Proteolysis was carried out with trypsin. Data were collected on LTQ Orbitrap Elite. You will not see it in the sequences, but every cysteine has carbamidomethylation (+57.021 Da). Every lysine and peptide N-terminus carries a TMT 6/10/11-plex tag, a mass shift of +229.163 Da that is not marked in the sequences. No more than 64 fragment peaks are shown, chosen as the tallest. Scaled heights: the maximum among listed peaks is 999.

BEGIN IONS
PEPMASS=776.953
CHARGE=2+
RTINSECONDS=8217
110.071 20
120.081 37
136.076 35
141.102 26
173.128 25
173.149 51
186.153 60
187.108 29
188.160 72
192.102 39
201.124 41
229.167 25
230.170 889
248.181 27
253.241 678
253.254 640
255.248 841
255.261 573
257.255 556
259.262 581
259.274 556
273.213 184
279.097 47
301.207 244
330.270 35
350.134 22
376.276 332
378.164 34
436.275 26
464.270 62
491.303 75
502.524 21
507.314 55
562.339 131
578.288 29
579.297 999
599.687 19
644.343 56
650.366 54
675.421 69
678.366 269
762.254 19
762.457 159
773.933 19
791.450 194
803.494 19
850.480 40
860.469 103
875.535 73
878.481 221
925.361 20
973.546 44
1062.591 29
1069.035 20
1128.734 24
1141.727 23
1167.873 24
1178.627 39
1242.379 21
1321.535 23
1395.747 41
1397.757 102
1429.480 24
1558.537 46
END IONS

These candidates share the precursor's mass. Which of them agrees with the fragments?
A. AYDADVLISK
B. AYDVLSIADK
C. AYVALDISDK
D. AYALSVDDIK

Answer: B, AYDVLSIADK. Counting the matched b and y ions gives 4 for A, 12 for B, 5 for C and 3 for D.

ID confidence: 0.99
Marked peaks: 136.08 [immonium Y]; 230.17 [whole tag]; 273.21 [a1+]; 301.21 [b1+]; 376.28 [y1+]; 378.16 [int. YDV]; 436.28 [a2+]; 464.27 [b2+]; 491.30 [y2+]; 562.34 [y3+]; 579.30 [b3+]; 650.37 [a4+]; 675.42 [y4+]; 678.37 [b4+]; 762.46 [y5+]; 791.45 [b5+]; 860.47 [b6-H2O+]; 875.54 [y6+]; 878.48 [b6+]; 973.55 [b7-H2O+]